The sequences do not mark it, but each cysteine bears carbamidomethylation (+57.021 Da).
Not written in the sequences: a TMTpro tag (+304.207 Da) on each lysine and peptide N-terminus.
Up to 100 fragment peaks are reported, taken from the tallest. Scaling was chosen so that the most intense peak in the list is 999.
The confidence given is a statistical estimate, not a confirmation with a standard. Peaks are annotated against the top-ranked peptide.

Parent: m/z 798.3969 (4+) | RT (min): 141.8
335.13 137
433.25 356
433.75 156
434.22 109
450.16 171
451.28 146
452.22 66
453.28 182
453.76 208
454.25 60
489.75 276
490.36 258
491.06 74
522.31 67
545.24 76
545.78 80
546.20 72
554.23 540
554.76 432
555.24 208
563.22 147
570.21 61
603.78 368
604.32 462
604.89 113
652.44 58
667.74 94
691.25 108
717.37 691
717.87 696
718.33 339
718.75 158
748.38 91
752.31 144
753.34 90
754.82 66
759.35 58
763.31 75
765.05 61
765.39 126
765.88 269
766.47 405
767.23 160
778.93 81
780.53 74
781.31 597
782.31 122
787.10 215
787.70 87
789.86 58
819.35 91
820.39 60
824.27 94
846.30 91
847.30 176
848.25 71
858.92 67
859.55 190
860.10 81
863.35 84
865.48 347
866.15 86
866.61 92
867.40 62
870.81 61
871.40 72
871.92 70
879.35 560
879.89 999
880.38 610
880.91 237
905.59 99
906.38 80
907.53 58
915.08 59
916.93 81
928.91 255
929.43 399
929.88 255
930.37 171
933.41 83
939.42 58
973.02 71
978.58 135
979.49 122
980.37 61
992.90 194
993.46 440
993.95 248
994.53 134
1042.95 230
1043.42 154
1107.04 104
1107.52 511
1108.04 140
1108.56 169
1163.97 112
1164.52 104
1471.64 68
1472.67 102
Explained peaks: 335.13: y2 +CR; 450.16: y3 +D; 563.22: y4 +L; 691.25: y5 +Q; 819.35: y6 +Q; 766.47: y12^2; 879.89: y14^2 +PE; 929.43: y15^2 +V; 1042.95: y17^2 +VQ; 1107.04: y18^2 +E; 1163.97: y19^2 +L; 752.31: b4; 865.48: b5 +L; 978.58: b6 +L; 545.24: y4-18; 1043.42: y8-17; 433.25: b5^2 or y3-17; 992.90: y16^2 or b15-18^2; 753.34: b4 isotope; 820.39: y6 isotope
Proposed peptide: GM(ox)ENLLEVQVPEDVEQQLQQLDCR
Confidence: 99%
Runners-up: nothing close
PTMs: oxidation on M2 | Molecular formula: C127[13C]7H221N35[15N]2O48S2 | Calculated mass: 3189.5607 Da | Precursor error: -0.7 ppm | Share of listed intensity explained: 24% | Bond coverage: 12 of 23 | Source protein: Protein HGH1 homolog (HGH1, Q9BTY7) | Position in protein: 346-369 | Neutral mass: 3189.558 Da

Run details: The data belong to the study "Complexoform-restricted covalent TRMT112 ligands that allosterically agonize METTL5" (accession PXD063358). Sample origin: Homo sapiens. Experimental condition: strain: Ramos; material: cells; extract: streptavidin enrichment of probe-labelled proteins (protein-directed ABPP); method: TMT multiplex, MS3, Orbitrap; multiplexed conditions: DMSO or competitors FWG-1A, FWG-1B, FWG-2A, FWG-2B (50 µM, 3 h) followed by alkyne probes FWG-3A, FWG-3B, FWG-4A, FWG-4B (10 µM, 1 h); fraction: 05. Proteins were subjected to digestion with trypsin. Fragmentation mode: CID. Fragment masses are of low resolution, good to about 0.5 m/z.